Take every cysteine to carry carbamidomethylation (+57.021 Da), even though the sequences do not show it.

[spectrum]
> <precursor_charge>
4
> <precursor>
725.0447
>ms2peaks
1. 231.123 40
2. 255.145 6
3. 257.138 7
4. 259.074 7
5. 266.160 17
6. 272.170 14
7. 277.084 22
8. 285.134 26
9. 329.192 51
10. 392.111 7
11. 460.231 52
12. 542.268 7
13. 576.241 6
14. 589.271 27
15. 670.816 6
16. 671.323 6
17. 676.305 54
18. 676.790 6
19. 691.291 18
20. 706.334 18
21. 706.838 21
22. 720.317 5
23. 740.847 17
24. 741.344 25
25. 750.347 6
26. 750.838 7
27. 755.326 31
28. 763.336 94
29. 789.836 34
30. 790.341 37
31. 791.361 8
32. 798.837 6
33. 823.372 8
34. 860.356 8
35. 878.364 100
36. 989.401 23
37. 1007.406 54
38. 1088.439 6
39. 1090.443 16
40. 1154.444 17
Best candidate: KHFESTGRAS[Phospho]AEGASM[Oxidation]M[Oxidation]EDSSEMGPR
Posterior probability: 45%
Close rivals: KHFES[Phospho]TGRASAEGASM[Oxidation]M[Oxidation]EDSSEMGPR (prob. 40%); KHFEST[Phospho]GRASAEGASM[Oxidation]M[Oxidation]EDSSEMGPR (prob. 15%)
Same sequence; the site is what is uncertain.
Annotation (top candidate):
| m/z | ion |
|---|---|
| 255.15 | y2-NH3 |
| 257.14 | int HF-CO |
| 259.07 | int M[Oxidation]E-H2O |
| 266.16 | b2 |
| 272.17 | y2 |
| 277.08 | int M[Oxidation]E |
| 285.13 | int HF |
| 329.19 | y3 |
| 392.11 | int M[Oxidation]ED |
| 460.23 | y4 |
| 542.27 | b4 |
| 589.27 | y5 |
| 670.82 | b13-H3PO4++ |
| 671.32 | b13-H3PO4++ M+1 |
| 676.31 | y6 |
| 691.29 | b12++ |
| 706.33 | b14-H3PO4++ |
| 706.84 | b14-H3PO4++ M+1 |
| 755.33 | b14++ |
| 763.34 | y7 |
| 789.84 | b15-H2O++ |
| 790.34 | b15-H2O++ M+1 |
| 798.84 | b15++ |
| 823.37 | b16-H3PO4++ |
| 860.36 | y8-H2O |
| 878.36 | y8 |
| 989.40 | y9-H2O |
| 1007.41 | y9 |
| 1090.44 | y10-CH4SO |
| 1154.44 | y10 |

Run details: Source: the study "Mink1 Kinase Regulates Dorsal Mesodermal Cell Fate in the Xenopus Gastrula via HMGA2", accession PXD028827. Taxonomy: Xenopus tropicalis. Conditions of this sample: material: whole embryo lysate, soluble fraction; genotype: wild type; treatment: uninjected control; time: stage 11.5. The measurements were made on LTQ Orbitrap Elite.